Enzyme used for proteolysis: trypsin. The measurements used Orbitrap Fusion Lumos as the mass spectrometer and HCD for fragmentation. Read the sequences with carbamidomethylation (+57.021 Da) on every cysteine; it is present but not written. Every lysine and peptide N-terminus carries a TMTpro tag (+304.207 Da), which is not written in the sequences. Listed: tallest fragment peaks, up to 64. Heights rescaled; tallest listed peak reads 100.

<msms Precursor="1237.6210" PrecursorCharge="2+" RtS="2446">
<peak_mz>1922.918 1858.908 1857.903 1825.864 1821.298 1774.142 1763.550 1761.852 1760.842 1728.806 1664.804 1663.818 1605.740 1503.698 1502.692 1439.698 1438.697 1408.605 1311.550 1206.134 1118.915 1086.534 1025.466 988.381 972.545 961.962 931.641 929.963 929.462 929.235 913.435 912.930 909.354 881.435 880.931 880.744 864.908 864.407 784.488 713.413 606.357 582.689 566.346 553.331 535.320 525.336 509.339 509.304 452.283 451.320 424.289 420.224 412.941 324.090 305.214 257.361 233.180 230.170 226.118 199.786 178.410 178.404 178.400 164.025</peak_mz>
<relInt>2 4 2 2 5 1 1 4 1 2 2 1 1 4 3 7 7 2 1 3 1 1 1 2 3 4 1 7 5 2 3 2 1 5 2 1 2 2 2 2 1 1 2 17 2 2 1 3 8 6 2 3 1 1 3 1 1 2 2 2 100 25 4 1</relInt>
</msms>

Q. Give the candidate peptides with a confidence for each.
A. FTPPPQPQQCM(ox)EFDK
Conf.: 99%
Other candidates: none in contention

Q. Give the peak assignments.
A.
ion	m/z
b2	553.33
b1	452.28
y9-64 M+1	1439.70
y9-64	1438.70
y1	451.32
y9 M+1	1503.70
y13-64 M+1	1858.91
intact tag	305.21
b6	972.55
y12^2 M+1	913.44
y9	1502.69
a1	424.29
b2-18	535.32
y11^2 M+1	864.91
a2	525.34
y3	713.41
y13-64	1857.90
y11^2	864.41
y12-64^2	880.93
y12^2	912.93
y2	566.35

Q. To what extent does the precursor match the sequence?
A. Theoretical m/z 1237.6206; mass error +0.3 ppm.

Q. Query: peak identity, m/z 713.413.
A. The peak at m/z 713.413 belongs to y3, i.e. the last 3 residues (FDK), charge 1+.